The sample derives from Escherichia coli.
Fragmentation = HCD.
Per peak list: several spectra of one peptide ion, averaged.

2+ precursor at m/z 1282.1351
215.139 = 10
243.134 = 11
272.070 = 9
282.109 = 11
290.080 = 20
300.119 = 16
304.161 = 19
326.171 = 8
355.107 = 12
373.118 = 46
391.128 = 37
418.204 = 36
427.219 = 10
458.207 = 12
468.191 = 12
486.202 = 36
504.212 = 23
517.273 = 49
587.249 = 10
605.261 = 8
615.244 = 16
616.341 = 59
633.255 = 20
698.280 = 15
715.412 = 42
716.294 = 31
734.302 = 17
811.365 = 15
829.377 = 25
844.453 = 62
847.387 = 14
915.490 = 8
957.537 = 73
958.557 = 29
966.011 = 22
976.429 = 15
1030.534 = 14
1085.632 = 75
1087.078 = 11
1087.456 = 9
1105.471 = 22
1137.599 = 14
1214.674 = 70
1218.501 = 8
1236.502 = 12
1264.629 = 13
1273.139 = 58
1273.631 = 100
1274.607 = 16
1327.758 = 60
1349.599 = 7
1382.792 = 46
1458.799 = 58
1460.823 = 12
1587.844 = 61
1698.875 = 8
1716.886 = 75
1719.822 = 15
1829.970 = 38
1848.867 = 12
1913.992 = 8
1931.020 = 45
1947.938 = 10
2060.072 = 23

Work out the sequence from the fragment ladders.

In neutral form, the 2+ precursor at m/z 1282.1351 has a mass of 2562.256 Da.

y fragments, read from the C-terminus, starting with one water and one proton (19.018):
y2 304.161: +285.143 = possibly E + R, or V + W
y3 418.204: +114.043 = N
y4 517.273: +99.069 = V
y5 616.341: +99.068 = V
y6 715.412: +99.071 = V
y7 844.453: +129.041 = E
y8 957.537: +113.084 = L/I
y9 1085.632: +128.095 = K
y10 1214.674: +129.042 = E
y11 1327.758: +113.084 = L/I
y12 1458.799: +131.041 = M
y13 1587.844: +129.045 = E
y14 1716.886: +129.042 = E
y15 1829.970: +113.084 = L/I
y16 1931.020: +101.050 = T
y17 2060.072: +129.052 = E
The last y ion falls 503.19 short of MH+, which corresponds to a gap, left open

We read the b series from the N-terminus, starting from a proton (1.007):
b2 290.080: +289.073 = possibly C + W
b3 391.128: +101.048 = T
b4 504.212: +113.084 = L/I
b5 633.255: +129.043 = E
b6 734.302: +101.047 = T
b7 847.387: +113.085 = L/I
b8 976.429: +129.042 = E
b9 1105.471: +129.042 = E
b10 1236.502: +131.031 = M
b11 1349.599: +113.097 = L/I
b 1719.822: +370.223 = a gap, left open
b 1848.867: +129.045 = E
b 1947.938: +99.071 = V

What the steps support is [289.073]TLETLEEMLEKLEVVVN[285.143]; they leave the rest open. L is written for L/I.

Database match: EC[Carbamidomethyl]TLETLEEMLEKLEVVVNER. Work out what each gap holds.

The gap of 289.073 is EC[Carbamidomethyl], calculated 289.073.
The gap of 285.143 is ER, calculated 285.144.
Whole peptide: calculated 2562.256 Da, measured 2562.256.

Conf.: very high, 99%
Fragment assignments: parent-NH3++ 1273.631; y9+ 1085.632; y14+ 1716.886; y8+ 957.537; y10+ 1214.674; y7+ 844.453; y13+ 1587.844; y11+ 1327.758; y5+ 616.341; y12+ 1458.799; parent-H2O++ 1273.139; y4+ 517.273; b3-H2O+ 373.118; y16+ 1931.020; y6+ 715.412; y15+ 1829.970; b3+ 391.128; y3+ 418.204; b4-H2O+ 486.202; b6-H2O+ 716.294; b7-H2O+ 829.377; y17+ 2060.072; b4+ 504.212; y16++ 966.011; b9+ 1105.471; b2+ 290.080; b5+ 633.255; y2+ 304.161; b6+ 734.302; b5-H2O+ 615.244; b8+ 976.429; b14+ 1719.822; b7+ 847.387; y19++ 1137.599; y17++ 1030.534; b10+ 1236.502; b15+ 1848.867; y18++ 1087.078; internal LE 243.134; internal TL 215.139; b16+ 1947.938; b9-H2O+ 1087.456; b2-H2O+ 272.070; a5+ 605.261; y16-NH3+ 1913.992; y15++ 915.490; y14-H2O+ 1698.875; b10-H2O+ 1218.501; b11+ 1349.599